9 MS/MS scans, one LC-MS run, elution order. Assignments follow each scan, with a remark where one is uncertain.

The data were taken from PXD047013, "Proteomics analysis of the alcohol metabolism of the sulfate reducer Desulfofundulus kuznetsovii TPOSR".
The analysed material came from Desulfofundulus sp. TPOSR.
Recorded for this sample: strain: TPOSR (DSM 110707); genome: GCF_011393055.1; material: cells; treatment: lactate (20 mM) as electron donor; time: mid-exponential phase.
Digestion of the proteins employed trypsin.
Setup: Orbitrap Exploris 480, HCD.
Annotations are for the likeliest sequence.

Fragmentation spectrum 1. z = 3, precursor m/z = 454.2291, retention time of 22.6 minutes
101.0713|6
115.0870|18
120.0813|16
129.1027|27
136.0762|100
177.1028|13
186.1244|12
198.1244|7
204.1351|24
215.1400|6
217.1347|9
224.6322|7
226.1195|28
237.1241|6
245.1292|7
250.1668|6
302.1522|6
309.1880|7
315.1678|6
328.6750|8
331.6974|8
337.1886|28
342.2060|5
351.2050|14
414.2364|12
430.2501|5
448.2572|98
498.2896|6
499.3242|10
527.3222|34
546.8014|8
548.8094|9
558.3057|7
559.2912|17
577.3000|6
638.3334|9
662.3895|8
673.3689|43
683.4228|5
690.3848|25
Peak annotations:
177.1028  a2
120.0813  imm F
Candidates, best first:
1) GFIEIM[+15.9949]ENVHR (prob. 60%)
2) none of these (prob. 40%)
Observed mass: 1359.665 Da
Likely also present: GKEVLYPQPFGK, charge 3, m/z 454.92; its peaks: b2 186.1244, y2 204.1351, b3 315.1678, y3 351.2050, b4 414.2364, y4 448.2572, b5 527.3222, y6 673.3689, b6 690.3848

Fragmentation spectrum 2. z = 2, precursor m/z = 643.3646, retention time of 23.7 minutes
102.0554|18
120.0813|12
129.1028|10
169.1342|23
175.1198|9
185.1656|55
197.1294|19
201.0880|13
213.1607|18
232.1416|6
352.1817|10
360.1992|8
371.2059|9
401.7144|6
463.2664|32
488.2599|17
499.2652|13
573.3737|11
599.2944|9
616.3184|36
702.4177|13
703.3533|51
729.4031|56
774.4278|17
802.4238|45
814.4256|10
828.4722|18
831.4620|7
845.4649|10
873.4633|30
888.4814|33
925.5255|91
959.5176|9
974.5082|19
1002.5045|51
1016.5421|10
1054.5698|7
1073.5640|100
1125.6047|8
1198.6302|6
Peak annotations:
175.1198  y1
573.3737  y5
702.4177  y6
831.4620  y7
888.4814  y8
959.5176  y9
1016.5421  y10
1073.5640  y11
213.1607  b2
185.1656  a2
102.0554  imm E
Candidates, best first:
1) LVGGAGEETILAR (prob. 99%)
Chemical formula: C55H96N16O19
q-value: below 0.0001
Observed mass: 1284.715 Da
Order taken from the database: L1-V2, T9-A12
Likely also present: RVDQFGVAEPVIQQQGR, charge 3, m/z 643.01; its peaks: y2 232.1416, y3 360.1992, b3 371.2059, y4 488.2599, b4 499.2652, y5 616.3184, b6 703.3533, y6 729.4031, b7 802.4238, y7 828.4722, b8 873.4633, y8 925.5255, b9 1002.5045, y9 1054.5698, y10 1125.6047, b11 1198.6302

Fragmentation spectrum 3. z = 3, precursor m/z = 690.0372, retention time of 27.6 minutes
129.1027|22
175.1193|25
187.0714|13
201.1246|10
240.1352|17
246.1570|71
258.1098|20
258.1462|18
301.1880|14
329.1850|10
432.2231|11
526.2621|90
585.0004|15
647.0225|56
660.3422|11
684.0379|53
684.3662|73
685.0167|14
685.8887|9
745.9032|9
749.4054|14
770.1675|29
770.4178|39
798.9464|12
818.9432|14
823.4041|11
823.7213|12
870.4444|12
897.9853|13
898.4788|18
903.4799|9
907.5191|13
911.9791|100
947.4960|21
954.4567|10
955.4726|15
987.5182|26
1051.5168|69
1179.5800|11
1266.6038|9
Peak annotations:
175.1193  y1
246.1570  y2
432.2231  y4
660.3422  y6
749.4054  y14(2+)
798.9464  y15(2+)
585.0004  y16(3+)
647.0225  y18(3+)
187.0714  b2
955.4726  b9
818.9432  b15(2+)
911.9791  b17(2+)
947.4960  b18(2+)
870.4444  y8-NH3
1051.5168  b10-NH3
526.2621  b10-NH3(2+)
745.9032  b14-NH3(2+)
684.0379  prec-H2O(3+)
684.3662  prec-NH3(3+)
258.1098  internal-GEA
Candidates, best first:
1) EGERVQAGQLLARVEGEAR (prob. 90%)
Chemical formula: C85H146N30O30
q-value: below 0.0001
Observed mass: 2067.090 Da
Order taken from the database: Q6-Q9, L10-R13, V14-E15, G16-E17

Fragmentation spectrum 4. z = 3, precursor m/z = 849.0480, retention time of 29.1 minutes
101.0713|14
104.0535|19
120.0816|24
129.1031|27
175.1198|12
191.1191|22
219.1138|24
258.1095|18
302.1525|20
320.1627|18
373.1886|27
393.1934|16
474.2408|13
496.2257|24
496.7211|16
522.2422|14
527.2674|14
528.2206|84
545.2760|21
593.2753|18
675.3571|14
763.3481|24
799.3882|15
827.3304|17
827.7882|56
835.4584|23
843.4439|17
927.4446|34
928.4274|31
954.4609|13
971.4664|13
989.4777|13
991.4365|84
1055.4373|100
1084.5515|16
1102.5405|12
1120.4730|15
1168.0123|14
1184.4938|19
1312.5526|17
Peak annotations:
175.1198  y1
393.1934  y3
522.2422  y4
593.2753  y5
827.3304  y7
1055.4373  y9
528.2206  y9(2+)
1184.4938  y10
1312.5526  y11
219.1138  b2
320.1627  b3
989.4777  b11
1102.5405  b12
763.3481  y7-CH4SO
991.4365  y9-CH4SO
496.2257  y9-CH4SO(2+)
302.1525  b3-H2O
373.1886  b4-H2O
474.2408  b5-H2O
545.2760  b6-H2O
971.4664  b11-H2O
1084.5515  b12-H2O
191.1191  a2
258.1095  internal-QE
101.0713  imm Q
104.0535  imm M
120.0816  imm F
Candidates, best first:
1) AFTATAGPGNTLMQEPMSM[+15.9949]AEAM[+15.9949]R (prob. 80%)
2) AFTATAGPGNTLMQEPM[+15.9949]SMAEAM[+15.9949]R (prob. 20%)
The fragments leave the site open.
Observed mass: 2544.122 Da

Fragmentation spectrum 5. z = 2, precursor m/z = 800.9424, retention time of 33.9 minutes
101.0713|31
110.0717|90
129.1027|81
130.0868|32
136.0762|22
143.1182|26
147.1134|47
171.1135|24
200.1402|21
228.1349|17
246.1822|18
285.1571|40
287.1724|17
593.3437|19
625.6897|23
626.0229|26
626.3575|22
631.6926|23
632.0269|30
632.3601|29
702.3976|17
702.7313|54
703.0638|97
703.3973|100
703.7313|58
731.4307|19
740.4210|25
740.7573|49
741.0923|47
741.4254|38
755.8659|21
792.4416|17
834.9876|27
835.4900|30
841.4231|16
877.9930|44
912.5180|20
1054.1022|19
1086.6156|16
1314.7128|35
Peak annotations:
1086.6156  y10
1314.7128  y12
200.1402  b2
287.1724  b3
792.4416  prec-NH3(2+)
Candidates, best first:
1) KASPMSDVLALEAIR (prob. 60%)
2) none of these (prob. 40%)
Observed mass: 1599.870 Da

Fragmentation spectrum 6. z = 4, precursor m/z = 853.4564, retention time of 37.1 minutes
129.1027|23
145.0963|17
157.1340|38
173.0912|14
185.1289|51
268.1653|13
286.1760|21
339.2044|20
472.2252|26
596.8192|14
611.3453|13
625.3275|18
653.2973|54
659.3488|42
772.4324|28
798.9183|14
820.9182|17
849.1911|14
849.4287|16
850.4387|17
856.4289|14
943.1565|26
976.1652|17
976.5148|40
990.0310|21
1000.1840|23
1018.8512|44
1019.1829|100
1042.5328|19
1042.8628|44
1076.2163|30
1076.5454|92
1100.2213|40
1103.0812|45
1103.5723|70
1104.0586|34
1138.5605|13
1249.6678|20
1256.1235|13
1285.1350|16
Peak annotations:
659.3488  y7
772.4324  y8
596.8192  y12(2+)
1249.6678  y13
625.3275  y13(2+)
798.9183  y16(2+)
856.4289  y17(2+)
990.0310  y20(2+)
1103.0812  y22(2+)
1138.5605  y23(2+)
943.1565  y28(3+)
976.1652  y29(3+)
1018.8512  y31(3+)
1042.5328  y32(3+)
286.1760  b3
268.1653  b3-H2O
339.2044  b4-H2O
849.1911  prec-NH3(4+)
1019.1829  y31(3+) M+1
1042.8628  y32(3+) M+1
Candidates, best first:
1) ITAAGAVFLGPHAPEPLGDYLAGPSHVLPTGGTAR (prob. 90%)
Chemical formula: C155H240N42O45
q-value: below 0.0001
Observed mass: 3409.796 Da
Order taken from the database: I1-A3, G5-A6, F8-H12, P14-E15, P16-G18, Y20-A22, P24-V27, P29-R35

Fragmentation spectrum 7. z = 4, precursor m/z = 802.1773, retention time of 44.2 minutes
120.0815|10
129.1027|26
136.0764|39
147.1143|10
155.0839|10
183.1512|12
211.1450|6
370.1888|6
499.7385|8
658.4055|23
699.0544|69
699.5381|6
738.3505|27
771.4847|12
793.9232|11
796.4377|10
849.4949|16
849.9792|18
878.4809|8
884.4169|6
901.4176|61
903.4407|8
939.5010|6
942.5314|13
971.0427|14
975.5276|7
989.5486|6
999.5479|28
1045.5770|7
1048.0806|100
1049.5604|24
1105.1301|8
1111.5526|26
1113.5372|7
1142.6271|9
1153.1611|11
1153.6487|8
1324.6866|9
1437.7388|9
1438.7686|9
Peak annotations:
147.1143  y1
658.4055  y6
771.4847  y7
849.4949  y15(2+)
942.5314  y16(2+)
971.0427  y17(2+)
999.5479  y18(2+)
1048.0806  y19(2+)
699.0544  y19(3+)
1153.1611  y21(2+)
738.3505  b6
901.4176  b7
499.7385  b8(2+)
1111.5526  b9
129.1027  y1-H2O
1153.6487  y10-H2O
903.4407  b16-NH3(2+)
155.0839  internal-PG
183.1512  internal-PL-CO
211.1450  internal-PL
120.0815  imm F
136.0764  imm Y
Candidates, best first:
1) DKPYYAYPLPGGWSQVVLREDLPPGFIK (prob. 90%)
Chemical formula: C154H225N35O40
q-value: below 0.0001
Observed mass: 3204.680 Da
Order taken from the database: D1-A6, S14-D21, P23-I27

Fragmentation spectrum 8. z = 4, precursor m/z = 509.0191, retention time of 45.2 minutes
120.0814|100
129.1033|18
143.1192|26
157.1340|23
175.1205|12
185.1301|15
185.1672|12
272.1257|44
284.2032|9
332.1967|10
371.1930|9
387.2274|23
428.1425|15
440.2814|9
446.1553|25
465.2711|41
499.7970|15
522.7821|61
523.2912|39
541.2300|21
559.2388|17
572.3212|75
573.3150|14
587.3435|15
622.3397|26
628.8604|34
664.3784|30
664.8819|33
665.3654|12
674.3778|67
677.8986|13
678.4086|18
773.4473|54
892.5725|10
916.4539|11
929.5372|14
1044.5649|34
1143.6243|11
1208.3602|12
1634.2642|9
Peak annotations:
440.2814  y3
587.3435  y4
674.3778  y5
773.4473  y6
387.2274  y6(2+)
929.5372  y8
465.2711  y8(2+)
1044.5649  y9
522.7821  y9(2+)
1143.6243  y10
572.3212  y10(2+)
628.8604  y11(2+)
664.3784  y12(2+)
446.1553  b5
559.2388  b6
129.1033  y1-H2O
428.1425  b5-H2O
541.2300  b6-H2O
157.1340  internal-AL-CO
185.1301  internal-AL
272.1257  internal-VDG
332.1967  internal-LFA
371.1930  internal-VDGV
120.0814  imm F
664.8819  y12(2+) M+1
Candidates, best first:
1) GGDDTLFALVDGVVSFHRK (prob. 99%)
Chemical formula: C91H141N25O28
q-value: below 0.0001
Observed mass: 2032.047 Da
Order taken from the database: G1-T5, G12-V13, H17-K19

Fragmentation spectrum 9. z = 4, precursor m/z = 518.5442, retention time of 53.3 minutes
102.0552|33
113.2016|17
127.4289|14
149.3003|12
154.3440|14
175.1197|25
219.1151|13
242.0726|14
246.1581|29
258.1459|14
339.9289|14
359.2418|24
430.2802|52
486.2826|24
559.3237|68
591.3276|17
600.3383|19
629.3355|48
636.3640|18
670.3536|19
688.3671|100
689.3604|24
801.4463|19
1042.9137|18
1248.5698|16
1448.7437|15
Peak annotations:
175.1197  y1
246.1581  y2
359.2418  y3
430.2802  y4
559.3237  y5
688.3671  y6
801.4463  y7
600.3383  b12(2+)
670.3536  y6-H2O
591.3276  b12-H2O(2+)
258.1459  internal-EK
102.0552  imm E
Candidates, best first:
1) KDAEKAVSAVLSAIEEALAR (prob. 90%)
Chemical formula: C89H155N25O31
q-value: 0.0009
Observed mass: 2070.148 Da
Order taken from the database: K1-S12